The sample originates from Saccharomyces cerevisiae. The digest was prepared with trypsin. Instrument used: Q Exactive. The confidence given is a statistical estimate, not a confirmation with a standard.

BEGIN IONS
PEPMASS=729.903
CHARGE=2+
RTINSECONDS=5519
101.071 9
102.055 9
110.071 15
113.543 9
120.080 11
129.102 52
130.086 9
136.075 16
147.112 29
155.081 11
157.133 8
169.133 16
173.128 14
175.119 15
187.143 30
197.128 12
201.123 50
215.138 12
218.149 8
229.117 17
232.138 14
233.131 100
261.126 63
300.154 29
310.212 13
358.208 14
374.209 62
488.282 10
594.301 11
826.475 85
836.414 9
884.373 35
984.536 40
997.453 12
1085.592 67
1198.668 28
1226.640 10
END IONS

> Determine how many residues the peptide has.
Residues: 13.

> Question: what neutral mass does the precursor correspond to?
Mass (neutral) 1457.791 Da, computed as (m/z − 1.00728) × 2.

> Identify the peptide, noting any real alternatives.
M(+15.99)LITGTPLQNNIK
Confidence in the match: high, 99%
Not ruled out: none in contention

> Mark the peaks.
147.112,y1
488.282,y4
826.475,y7
984.536,y9
1085.592,y10
1198.668,y11
261.126,b2
374.209,b3
129.102,y1-H2O
130.086,y1-NH3
197.128,b2-CH4SO
310.212,b3-CH4SO
233.131,a2
187.143,int(IT-CO)
215.138,int(IT)
101.071,imm. Q

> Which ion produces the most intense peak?
The peak at m/z 233.131 is the ion a2, which here means the first 2 residues (ML), charge 1+, minus CO.

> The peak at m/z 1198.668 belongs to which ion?
It is y11 at m/z 1198.668: the last 11 residues (ITGTPLQNNIK), charge 1+.

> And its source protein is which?
Chromo domain-containing protein 1 (CHD1, P32657), residues 538 to 550.

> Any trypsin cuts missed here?
No site was missed.